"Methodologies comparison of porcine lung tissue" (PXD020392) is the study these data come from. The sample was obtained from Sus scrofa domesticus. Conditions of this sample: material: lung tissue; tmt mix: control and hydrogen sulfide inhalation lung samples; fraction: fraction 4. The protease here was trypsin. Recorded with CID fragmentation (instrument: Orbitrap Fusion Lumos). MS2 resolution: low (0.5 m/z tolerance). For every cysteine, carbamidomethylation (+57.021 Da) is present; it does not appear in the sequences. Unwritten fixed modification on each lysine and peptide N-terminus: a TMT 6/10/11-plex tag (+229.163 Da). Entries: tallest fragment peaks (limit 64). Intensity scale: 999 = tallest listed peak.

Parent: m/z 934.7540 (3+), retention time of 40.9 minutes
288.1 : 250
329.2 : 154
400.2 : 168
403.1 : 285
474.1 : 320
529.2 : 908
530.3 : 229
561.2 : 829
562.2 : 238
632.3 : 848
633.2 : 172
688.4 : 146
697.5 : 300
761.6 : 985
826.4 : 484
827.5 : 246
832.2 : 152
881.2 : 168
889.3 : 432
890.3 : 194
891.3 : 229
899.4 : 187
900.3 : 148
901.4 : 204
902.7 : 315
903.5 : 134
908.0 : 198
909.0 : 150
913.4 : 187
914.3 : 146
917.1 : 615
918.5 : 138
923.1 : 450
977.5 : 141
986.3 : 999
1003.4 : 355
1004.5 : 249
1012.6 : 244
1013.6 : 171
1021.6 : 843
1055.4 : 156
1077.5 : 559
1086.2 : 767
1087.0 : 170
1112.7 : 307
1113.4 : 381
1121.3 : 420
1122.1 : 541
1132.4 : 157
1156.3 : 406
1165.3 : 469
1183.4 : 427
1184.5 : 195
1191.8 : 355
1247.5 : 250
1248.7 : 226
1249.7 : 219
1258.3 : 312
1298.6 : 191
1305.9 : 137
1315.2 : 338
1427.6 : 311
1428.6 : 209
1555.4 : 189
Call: VAEPAENDQDEQDENGAEASADLR, probability 99%
Modifications: only the fixed ones
Formula: C109[13C]4H177N32[15N]O50
Calculated mass: 2801.2427 Da
Mass error: -0.9 ppm
Share of listed intensity explained: 63%
Cleavages seen: 19 of 23
Protein match: Moesin (MSN, A0A287AK19)
Taxon: Sus scrofa
Observed mass: 2801.240 Da
Termini: one end was not made by the enzyme
Peak labels:
mz,ion
986.3,b(16)(2+)
529.2,b(3)
632.3,y(6)
1021.6,b(17)(2+)
561.2,y(5)
1086.2,b(18)(2+)
826.4,b(6)
1165.3,b(20)(2+)
889.3,y(9)
1183.4,b(9)
1121.3,b(19)(2+)
1003.4,y(10)
474.1,y(4)
1258.3,b(22)(2+)
1427.6,b(11)
1112.7,b(19)-18(2+)
403.1,y(3)
288.1,y(2)
1247.5,y(12)
1004.5,y(10) M+1
827.5,b(6) M+1
1012.6,b(17)-18(2+)
562.2,y(5) M+1
530.3,b(3) M+1
891.3,b(14)-18(2+)
1248.7,y(12) M+1
1428.6,b(11) M+1
1184.5,b(9) M+1
890.3,y(9) M+1
1298.6,b(10)
633.2,y(6) M+1
400.2,b(2)
1132.4,y(11)
1055.4,b(8)
329.2,b(1)
832.2,y(8)
688.4,y(13)(2+)